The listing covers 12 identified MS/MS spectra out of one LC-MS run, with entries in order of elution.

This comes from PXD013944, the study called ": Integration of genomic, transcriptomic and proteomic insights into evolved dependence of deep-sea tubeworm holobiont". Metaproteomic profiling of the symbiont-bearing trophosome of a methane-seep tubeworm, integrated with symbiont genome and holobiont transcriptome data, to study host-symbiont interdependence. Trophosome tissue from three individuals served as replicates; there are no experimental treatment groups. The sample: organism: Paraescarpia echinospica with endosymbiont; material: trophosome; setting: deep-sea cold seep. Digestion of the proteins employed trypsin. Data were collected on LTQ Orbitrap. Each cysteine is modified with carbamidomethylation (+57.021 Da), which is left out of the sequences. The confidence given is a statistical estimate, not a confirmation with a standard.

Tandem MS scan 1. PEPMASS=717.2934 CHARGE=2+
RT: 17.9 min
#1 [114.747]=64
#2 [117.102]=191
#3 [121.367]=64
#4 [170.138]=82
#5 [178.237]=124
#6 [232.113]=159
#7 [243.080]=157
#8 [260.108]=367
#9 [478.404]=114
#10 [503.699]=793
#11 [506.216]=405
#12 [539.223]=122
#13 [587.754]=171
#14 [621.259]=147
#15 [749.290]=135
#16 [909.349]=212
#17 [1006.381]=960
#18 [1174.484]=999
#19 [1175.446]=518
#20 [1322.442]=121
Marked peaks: y(4) 506.216, y(6) 749.290, y(7) 909.349, y(8) 1006.381, y(8)^2 503.699, y(9)^2 539.223, y(10) 1174.484, y(10)^2 587.754, b(2) 260.108, a(2) 232.113
Ranking:
#1 VCPAPCQDGCNR - fairly high
Formula: C54H88N20O20S3 | Residues the ladder does not order: V1-C2, Q7-D8, G9-R12

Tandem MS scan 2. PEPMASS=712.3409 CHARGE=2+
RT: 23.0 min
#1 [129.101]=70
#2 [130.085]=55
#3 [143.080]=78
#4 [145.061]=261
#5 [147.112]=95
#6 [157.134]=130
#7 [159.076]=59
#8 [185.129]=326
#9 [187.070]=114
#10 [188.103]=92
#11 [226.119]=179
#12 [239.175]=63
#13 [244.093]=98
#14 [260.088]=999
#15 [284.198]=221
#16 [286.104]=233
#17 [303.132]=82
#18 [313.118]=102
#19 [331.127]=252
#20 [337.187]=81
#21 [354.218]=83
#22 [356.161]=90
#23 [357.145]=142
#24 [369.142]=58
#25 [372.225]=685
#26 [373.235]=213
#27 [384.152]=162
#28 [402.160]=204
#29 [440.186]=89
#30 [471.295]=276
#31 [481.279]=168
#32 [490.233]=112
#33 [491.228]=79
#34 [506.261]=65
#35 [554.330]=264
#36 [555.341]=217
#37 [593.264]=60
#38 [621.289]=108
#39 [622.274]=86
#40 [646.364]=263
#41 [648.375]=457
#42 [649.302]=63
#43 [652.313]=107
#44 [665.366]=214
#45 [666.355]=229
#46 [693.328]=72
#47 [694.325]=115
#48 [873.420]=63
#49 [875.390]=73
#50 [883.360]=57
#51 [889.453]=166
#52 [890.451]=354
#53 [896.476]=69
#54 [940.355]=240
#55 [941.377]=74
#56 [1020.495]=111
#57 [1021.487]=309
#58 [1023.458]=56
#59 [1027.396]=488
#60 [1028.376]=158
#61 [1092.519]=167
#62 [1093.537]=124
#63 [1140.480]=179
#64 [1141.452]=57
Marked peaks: y(1) 147.112, y(5) 506.261, y(9) 940.355, y(10) 1027.396, y(11) 1140.480, b(2) 185.129, b(3) 284.198, y(1)-H2O 129.101, y(1)-NH3 130.085, a(2) 157.134
Ranking:
#1 ALVISGGCCGSQSK - fairly high
Formula: C56H98N18O21S2 | Residues the ladder does not order: A1-L2, G6-C9, G10-S13

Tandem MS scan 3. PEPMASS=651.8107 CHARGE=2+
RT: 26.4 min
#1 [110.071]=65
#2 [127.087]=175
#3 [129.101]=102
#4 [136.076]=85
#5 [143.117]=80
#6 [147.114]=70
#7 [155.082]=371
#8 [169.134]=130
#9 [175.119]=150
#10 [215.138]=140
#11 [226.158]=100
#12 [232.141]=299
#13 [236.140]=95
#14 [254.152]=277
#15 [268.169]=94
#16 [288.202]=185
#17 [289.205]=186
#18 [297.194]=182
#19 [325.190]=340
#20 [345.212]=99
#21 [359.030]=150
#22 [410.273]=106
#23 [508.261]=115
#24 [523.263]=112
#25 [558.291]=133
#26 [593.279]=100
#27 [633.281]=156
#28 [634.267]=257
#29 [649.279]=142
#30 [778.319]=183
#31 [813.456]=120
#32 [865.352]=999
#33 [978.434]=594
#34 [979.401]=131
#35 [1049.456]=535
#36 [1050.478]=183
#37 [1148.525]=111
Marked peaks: y(1) 175.119, y(2) 232.141, y(6) 649.279, y(7) 778.319, y(8) 865.352, y(9) 978.434, y(10) 1049.456, y(11) 1148.525, b(2) 155.082, b(3) 254.152, b(4) 325.190, b(3)-H2O 236.140, a(2) 127.087, a(3) 226.158, a(4) 297.194, int PVA 268.169
Ranking:
#1 GPVAISECAADGR - high
Formula: C52H87N17O20S | Residues the ladder does not order: G1-P2, C8-D11

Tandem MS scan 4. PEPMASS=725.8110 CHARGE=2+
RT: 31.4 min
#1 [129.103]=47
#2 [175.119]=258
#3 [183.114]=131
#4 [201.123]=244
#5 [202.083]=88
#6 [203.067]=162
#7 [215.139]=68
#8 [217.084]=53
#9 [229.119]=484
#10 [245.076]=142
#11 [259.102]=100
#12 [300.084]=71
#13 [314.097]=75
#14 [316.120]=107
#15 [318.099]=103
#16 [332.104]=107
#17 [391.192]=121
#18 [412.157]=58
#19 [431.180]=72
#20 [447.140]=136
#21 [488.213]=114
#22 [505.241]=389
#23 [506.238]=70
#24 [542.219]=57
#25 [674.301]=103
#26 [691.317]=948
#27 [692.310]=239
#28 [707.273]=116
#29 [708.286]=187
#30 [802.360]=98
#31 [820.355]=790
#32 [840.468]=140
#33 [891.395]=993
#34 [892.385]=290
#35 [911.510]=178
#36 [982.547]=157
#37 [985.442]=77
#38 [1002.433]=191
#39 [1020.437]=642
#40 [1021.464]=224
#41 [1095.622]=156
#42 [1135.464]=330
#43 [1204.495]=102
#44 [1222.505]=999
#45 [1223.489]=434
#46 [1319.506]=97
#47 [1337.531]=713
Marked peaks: y(1) 175.119, y(3) 391.192, y(4) 505.241, y(5) 691.317, y(6) 820.355, y(7) 891.395, y(8) 1020.437, y(9) 1135.464, y(10) 1222.505, y(11) 1337.531, b(2) 229.119, b(4) 431.180, y(4)-NH3 488.213, y(5)-NH3 674.301, y(6)-H2O 802.360, y(8)-H2O 1002.433, y(10)-H2O 1204.495, y(11)-H2O 1319.506, b(5)-H2O 542.219, a(2) 201.123, int NS 202.083, int DS 203.067, int SE 217.084, int DE 245.076
Ranking:
#1 IDSDEAEWNSER - high
Formula: C59H87N17O26 | Residues the ladder does not order: S10-E11

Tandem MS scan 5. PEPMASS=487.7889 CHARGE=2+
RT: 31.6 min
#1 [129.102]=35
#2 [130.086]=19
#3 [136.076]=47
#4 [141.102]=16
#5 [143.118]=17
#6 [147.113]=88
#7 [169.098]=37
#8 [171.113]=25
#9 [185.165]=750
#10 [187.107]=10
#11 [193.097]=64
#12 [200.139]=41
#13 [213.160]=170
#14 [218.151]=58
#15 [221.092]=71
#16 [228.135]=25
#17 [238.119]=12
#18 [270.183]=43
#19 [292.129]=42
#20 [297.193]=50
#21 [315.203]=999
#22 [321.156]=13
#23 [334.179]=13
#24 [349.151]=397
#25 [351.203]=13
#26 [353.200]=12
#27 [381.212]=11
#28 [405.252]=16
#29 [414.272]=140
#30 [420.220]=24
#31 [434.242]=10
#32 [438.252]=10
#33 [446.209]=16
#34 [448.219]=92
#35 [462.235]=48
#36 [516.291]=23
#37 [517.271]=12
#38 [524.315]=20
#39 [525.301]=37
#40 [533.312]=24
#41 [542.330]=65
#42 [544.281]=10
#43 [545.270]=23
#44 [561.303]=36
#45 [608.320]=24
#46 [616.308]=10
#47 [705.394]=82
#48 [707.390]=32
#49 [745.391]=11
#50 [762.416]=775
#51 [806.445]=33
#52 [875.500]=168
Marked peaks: y(1) 147.113, y(2) 218.151, y(3) 315.203, y(4) 414.272, y(5) 542.330, y(6) 705.394, y(6)^2 353.200, y(7) 762.416, y(8) 875.500, y(8)^2 438.252, b(2) 213.160, b(3) 270.183, b(5) 561.303, y(1)-H2O 129.102, y(1)-NH3 130.086, y(2)-H2O 200.139, y(3)-H2O 297.193, y(5)-NH3 525.301, y(7)-NH3 745.391, b(5)-NH3 544.281, a(2) 185.165, a(5) 533.312, int PA-CO 141.102, int LG-CO 143.118, int PA 169.098, int LG 171.113, int GY-CO 193.097, int GY 221.092, int QV 228.135, int YQ 292.129, int LGY 334.179, int GYQ 349.151, int GYQV 448.219, int LGYQ 462.235, Y immonium 136.076
Ranking:
#1 VLGYQVPAK - high
Formula: C46H75N11O12 | Residues the ladder does not order: none

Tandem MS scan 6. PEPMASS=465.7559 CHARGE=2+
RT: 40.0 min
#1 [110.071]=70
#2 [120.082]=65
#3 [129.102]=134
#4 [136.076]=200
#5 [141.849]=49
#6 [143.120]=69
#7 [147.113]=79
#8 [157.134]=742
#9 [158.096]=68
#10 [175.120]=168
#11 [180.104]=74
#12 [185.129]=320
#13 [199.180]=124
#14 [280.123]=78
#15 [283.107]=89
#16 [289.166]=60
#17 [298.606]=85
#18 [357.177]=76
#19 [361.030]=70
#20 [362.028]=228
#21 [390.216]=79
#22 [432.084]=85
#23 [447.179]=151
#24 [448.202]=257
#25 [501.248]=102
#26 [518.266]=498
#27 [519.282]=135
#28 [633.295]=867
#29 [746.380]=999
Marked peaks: y(1) 175.120, y(2) 289.166, y(3) 390.216, y(4) 518.266, y(5) 633.295, y(6) 746.380, b(2) 185.129, y(4)-NH3 501.248, a(2) 157.134, int LDQ 357.177
Ranking:
#1 ALLDQTNR - high
Formula: C38H67N13O14 | Residues the ladder does not order: A1-L2

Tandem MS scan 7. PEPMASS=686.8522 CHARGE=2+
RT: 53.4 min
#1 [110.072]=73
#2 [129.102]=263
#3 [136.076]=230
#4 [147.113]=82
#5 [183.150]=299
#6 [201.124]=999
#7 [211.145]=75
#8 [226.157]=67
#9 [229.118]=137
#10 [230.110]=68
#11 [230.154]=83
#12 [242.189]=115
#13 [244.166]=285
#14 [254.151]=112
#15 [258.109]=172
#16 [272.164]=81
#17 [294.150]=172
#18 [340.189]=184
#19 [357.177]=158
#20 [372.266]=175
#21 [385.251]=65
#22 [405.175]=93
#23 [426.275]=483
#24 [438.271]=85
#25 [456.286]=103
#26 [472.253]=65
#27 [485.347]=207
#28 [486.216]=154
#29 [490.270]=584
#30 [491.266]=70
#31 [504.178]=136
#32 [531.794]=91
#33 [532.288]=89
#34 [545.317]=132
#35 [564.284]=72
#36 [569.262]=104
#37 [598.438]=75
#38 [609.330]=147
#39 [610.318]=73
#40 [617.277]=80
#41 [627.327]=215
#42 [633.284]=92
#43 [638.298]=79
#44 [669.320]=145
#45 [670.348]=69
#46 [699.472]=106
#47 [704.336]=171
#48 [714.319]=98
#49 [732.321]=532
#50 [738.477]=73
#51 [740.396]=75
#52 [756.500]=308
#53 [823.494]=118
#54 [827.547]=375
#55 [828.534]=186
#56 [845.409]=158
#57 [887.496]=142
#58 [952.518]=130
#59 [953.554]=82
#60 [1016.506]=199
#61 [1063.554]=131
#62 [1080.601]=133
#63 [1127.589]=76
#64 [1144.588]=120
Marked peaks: y(1) 147.113, y(2) 294.150, y(4) 490.270, y(5) 627.327, y(7) 887.496, y(8) 1016.506, y(9) 1144.588, b(2) 229.118, b(3) 357.177, b(4) 486.216, b(5) 633.284, y(1)-H2O 129.102, y(4)-CH4SO 426.275, y(9)-NH3^2 564.284, a(2) 201.124, int QEF 405.175, H immonium 110.072
Ranking:
#1 DIQEFLHPVM[Oxidation]K - high
Formula: C62H97N15O18S | Residues the ladder does not order: D1-I2, P8-V9

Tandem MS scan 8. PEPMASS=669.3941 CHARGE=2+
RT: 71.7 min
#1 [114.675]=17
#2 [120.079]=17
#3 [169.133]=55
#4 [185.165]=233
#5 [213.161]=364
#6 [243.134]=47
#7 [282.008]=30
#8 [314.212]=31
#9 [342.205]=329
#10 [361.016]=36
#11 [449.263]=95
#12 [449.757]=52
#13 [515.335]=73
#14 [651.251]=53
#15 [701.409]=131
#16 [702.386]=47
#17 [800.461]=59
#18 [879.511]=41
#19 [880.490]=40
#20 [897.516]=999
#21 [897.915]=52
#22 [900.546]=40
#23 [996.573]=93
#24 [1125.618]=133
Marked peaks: y(5) 515.335, y(8) 800.461, y(9) 897.516, y(9)^2 449.263, y(10) 996.573, y(11) 1125.618, b(2) 213.161, b(3) 342.205, b(9) 880.490, y(9)-H2O 879.511, a(2) 185.165, a(3) 314.212, int LE 243.134
Ranking:
#1 VLEVPVGEGLLGR - high
Formula: C60H104N16O18 | Residues the ladder does not order: V1-L2, V6-E8, L10-R13

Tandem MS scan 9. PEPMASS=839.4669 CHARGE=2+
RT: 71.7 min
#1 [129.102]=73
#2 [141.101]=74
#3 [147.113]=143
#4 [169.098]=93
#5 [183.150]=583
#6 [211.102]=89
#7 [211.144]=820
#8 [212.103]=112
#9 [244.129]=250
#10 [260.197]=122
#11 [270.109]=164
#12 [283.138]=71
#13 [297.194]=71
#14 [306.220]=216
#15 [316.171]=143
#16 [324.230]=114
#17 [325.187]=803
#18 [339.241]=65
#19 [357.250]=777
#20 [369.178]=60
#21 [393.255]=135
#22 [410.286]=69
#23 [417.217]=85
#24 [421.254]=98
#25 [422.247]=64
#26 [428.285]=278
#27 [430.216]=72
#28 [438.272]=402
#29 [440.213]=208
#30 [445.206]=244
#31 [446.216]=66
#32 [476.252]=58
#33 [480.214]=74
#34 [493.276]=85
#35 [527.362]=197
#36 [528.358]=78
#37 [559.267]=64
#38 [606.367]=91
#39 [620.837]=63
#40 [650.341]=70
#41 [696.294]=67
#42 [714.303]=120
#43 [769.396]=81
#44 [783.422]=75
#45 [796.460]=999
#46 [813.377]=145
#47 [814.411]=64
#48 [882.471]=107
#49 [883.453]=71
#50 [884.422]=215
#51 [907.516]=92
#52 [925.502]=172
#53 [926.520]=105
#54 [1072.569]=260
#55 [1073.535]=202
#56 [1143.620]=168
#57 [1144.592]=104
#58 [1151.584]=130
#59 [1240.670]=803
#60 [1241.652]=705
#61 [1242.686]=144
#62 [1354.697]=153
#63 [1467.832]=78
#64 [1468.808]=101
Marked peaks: y(1) 147.113, y(2) 260.197, y(3) 357.250, y(4) 428.285, y(5) 527.362, y(8) 796.460, y(9) 925.502, y(10) 1072.569, y(11) 1143.620, y(12) 1240.670, y(12)^2 620.837, y(13) 1354.697, b(2) 211.144, b(3) 324.230, b(4) 438.272, b(6) 606.367, b(8) 882.471, b(11) 1151.584, y(1)-H2O 129.102, y(3)-H2O 339.241, b(3)-H2O 306.220, a(2) 183.150, int PA-CO 141.101, int PA 169.098, int NP 212.103, int PGD 270.109, int NPA 283.138, int PLN 325.187, int PGDV 369.178, int PGDVA 440.213, int PAFE 445.206, int PLNPA 493.276
Ranking:
#1 IPLNPAFEPGDVAPLK - high
Formula: C79H124N18O22 | Residues the ladder does not order: I1-P2, P9-D11

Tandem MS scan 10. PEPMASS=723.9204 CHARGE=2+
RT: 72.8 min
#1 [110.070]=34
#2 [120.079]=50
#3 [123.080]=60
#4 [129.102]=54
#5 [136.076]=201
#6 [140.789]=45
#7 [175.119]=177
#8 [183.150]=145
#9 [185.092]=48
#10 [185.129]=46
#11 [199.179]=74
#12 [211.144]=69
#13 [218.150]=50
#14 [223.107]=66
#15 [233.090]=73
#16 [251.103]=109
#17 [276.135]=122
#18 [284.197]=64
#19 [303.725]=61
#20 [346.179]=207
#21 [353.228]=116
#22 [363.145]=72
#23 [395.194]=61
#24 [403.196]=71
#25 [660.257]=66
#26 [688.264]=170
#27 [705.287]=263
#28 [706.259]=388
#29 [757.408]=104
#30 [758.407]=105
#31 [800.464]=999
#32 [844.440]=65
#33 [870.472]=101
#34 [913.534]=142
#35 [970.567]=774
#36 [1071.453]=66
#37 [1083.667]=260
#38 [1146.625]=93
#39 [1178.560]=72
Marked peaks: y(1) 175.119, y(7) 800.464, y(9) 970.567, b(2) 251.103, b(2)-H2O 233.090, b(3)-H2O 346.179, a(2) 223.107, int LP-CO 183.150, int PS 185.092, int LP 211.144, int IIG 284.197, Y immonium 136.076
Ranking:
#1 YSIIGLPSQTLVR - high
Formula: C66H111N17O19 | Residues the ladder does not order: Y1-S2, G5-L6, P7-V12

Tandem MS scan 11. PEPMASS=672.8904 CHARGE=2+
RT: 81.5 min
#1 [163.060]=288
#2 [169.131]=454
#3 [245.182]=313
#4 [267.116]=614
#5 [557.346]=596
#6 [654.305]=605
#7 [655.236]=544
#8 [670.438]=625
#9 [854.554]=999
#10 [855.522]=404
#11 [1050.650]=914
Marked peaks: y(5) 557.346, y(6) 670.438, y(8) 854.554, y(10) 1050.650, a(2) 267.116
Ranking:
#1 MYPVALILAPTR - fairly high
Formula: C63H105N15O15S | Residues the ladder does not order: M1-Y2, P3-V4, A5-L6, L8-R12

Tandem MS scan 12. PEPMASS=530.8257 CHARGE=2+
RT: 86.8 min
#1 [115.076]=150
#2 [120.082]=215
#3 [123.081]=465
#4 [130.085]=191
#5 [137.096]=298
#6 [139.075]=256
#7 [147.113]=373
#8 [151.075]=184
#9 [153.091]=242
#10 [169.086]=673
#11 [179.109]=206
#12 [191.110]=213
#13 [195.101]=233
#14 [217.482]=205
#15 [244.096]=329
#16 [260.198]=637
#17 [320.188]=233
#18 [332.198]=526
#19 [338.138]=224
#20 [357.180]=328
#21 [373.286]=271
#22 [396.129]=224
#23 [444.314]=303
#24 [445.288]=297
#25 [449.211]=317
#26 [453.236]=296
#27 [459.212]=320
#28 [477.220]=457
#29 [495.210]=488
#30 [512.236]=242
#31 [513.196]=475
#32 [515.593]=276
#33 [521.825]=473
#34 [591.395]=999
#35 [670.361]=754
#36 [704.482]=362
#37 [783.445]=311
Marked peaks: y(1) 147.113, y(2) 260.198, y(3) 373.286, y(4) 444.314, y(5) 591.395, y(6) 704.482, b(2) 244.096, b(3) 357.180, y(1)-NH3 130.085, b(4)-NH3 453.236, b(6)-H2O 670.361, b(7)-H2O 783.445, precursor-H2O^2 521.825, int IFA 332.198, int LIFA 445.288, F immonium 120.082
Ranking:
#1 QDLIFAILK - high
Formula: C51H85N11O13 | Residues the ladder does not order: Q1-D2